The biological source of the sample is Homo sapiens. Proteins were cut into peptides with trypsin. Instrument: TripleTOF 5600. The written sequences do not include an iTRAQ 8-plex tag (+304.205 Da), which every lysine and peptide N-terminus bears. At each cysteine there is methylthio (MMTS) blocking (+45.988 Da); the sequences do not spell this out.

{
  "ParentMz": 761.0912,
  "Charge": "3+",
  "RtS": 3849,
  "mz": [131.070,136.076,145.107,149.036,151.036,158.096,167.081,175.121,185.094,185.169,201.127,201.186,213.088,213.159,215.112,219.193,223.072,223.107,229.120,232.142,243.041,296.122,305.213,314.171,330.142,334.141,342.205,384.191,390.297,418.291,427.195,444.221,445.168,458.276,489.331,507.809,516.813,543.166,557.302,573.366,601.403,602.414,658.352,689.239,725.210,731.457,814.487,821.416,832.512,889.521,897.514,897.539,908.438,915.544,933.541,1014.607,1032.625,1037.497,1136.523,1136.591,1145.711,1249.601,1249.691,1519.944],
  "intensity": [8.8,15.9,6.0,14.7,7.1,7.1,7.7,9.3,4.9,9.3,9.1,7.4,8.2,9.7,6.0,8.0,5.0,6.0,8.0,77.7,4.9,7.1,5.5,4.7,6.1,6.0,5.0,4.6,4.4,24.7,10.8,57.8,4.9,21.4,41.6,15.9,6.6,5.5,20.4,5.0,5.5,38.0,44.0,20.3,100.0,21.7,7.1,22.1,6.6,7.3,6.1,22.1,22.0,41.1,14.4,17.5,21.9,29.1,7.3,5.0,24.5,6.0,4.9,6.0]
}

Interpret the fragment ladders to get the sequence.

For the precursor at m/z 761.0912 in charge state 3+, the neutral mass is 2280.252 Da.

In the y series, reading runs from the C-terminus and begins at water plus a proton (19.018):
y1 175.121: +156.103 = R
y2 232.142: +57.021 = G
y4 444.221: +212.079 = possibly D + P
y5 557.302: +113.081 = L/I
y6 658.352: +101.050 = T
y7 821.416: +163.064 = Y
y8 908.438: +87.022 = S
y9 1037.497: +129.059 = E
How far from the last y ion to MH+? 1243.76 = a gap (residues unknown)

Reading the b ions from the N-terminus, with a proton (1.007) as the start:
b1 418.291: +417.284 = L/I with the terminal +304.21
b2 489.331: +71.040 = A
b3 602.414: +113.083 = L/I
b4 731.457: +129.043 = E
b5 832.512: +101.055 = T
b6 933.541: +101.029 = T
b7 1032.625: +99.084 = V
b8 1145.711: +113.086 = L/I

The complement of y 1037.497 lies 99.06 from b 1145.711: V

These singly charged ions give only part of the sequence: LALETTVLVESYTL{212.079}GR. L = Leu or Ile.

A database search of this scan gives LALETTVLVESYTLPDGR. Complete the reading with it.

212.079 = PD (calculated 212.080)
Total: 2280.252 Da calculated, 2280.252 Da from the precursor.

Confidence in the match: 0.99
Fragment matches:
  136.076 imm Y
  175.121 y1
  213.088 internal PD
  213.159 internal VL
  215.112 y2-NH3
  229.120 internal VE
  232.142 y2
  305.213 whole tag
  314.171 internal ALE
  330.142 y3-NH3
  342.205 internal LVE
  390.297 a1
  418.291 b1
  427.195 y4-NH3
  444.221 y4
  489.331 b2
  557.302 y5
  602.414 b3
  658.352 y6
  731.457 b4
  814.487 b5-H2O
  821.416 y7
  832.512 b5
  908.438 y8
  915.544 b6-H2O
  933.541 b6
  1014.607 b7-H2O
  1032.625 b7
  1037.497 y9
  1145.711 b8